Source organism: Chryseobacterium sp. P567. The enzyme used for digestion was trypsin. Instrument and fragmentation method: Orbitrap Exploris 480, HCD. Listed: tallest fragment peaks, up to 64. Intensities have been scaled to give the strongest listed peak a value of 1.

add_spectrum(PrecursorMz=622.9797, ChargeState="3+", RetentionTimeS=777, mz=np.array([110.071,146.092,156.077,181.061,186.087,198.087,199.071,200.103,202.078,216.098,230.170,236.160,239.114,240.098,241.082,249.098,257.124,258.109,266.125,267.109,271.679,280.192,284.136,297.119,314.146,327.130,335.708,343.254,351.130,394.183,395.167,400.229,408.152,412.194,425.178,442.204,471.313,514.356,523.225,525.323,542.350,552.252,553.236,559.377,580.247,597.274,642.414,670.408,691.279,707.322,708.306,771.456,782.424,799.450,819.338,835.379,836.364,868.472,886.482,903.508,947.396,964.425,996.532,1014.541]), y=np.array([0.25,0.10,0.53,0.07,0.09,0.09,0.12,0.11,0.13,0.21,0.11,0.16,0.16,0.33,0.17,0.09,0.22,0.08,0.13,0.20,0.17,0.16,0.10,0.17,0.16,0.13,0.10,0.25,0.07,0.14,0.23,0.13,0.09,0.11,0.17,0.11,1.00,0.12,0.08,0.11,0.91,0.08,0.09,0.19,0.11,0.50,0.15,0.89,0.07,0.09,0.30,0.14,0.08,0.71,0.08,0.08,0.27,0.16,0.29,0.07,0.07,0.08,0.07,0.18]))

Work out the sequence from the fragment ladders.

The 3+ precursor ion, m/z 622.9797, has neutral mass 1865.917 Da.

y ions in order from the C-terminus, measured from water plus a proton (19.018):
y1 156.077: +137.059 = H
y2 284.136: +128.059 = Q
y3 412.194: +128.058 = Q
y5 597.274: +185.080 = possibly A + N, or G + Q
From the last y ion to the whole peptide (MH+): 1269.65 = a stretch of undetermined residues

b ladder from the N-terminus, baseline proton = 1.007:
b1 343.254: +342.247 = L/I with the terminal +229.16
b2 471.313: +128.059 = Q
b3 542.350: +71.037 = A
b4 670.408: +128.058 = Q
b5 799.450: +129.042 = E
b6 886.482: +87.032 = S
b7 1014.541: +128.059 = Q

Joining the ladders at b 1014.541 and y 597.274: 256.12 = possibly Q + Q

Combined: [+229.1629]-LQAQESQ<gap 256.12><gap 185.080>QQH. These steps give only the mass of each gap. Any L could be I.

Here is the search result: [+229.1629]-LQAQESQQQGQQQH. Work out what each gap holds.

256.12: QQ, 256.117 by calculation
185.080: GQ, 185.080 by calculation
Peptide mass: 1865.918 Da (calculated).

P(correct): 0.99
Labelled peaks: 110.071 (immonium H), 156.077 (y1), 186.087 (int QG), 198.087 (y3-NH3++), 200.103 (int QA), 216.098 (int SQ), 230.170 (cleaved tag), 240.098 (int QE-H2O), 257.124 (int QQ), 258.109 (int QE), 266.125 (y2-H2O), 267.109 (y2-NH3), 284.136 (y2), 314.146 (int QQG), 343.254 (b1), 394.183 (y3-H2O), 395.167 (y3-NH3), 412.194 (y3), 442.204 (int QQQG), 471.313 (b2), 514.356 (a3), 523.225 (y4-NH3), 525.323 (b3-NH3), 542.350 (b3), 580.247 (y5-NH3), 597.274 (y5), 642.414 (a4), 670.408 (b4), 708.306 (y6-NH3), 771.456 (a5), 782.424 (b5-NH3), 799.450 (b5), 836.364 (y7-NH3), 868.472 (b6-H2O), 886.482 (b6), 964.425 (y8-NH3), 996.532 (b7-H2O), 1014.541 (b7)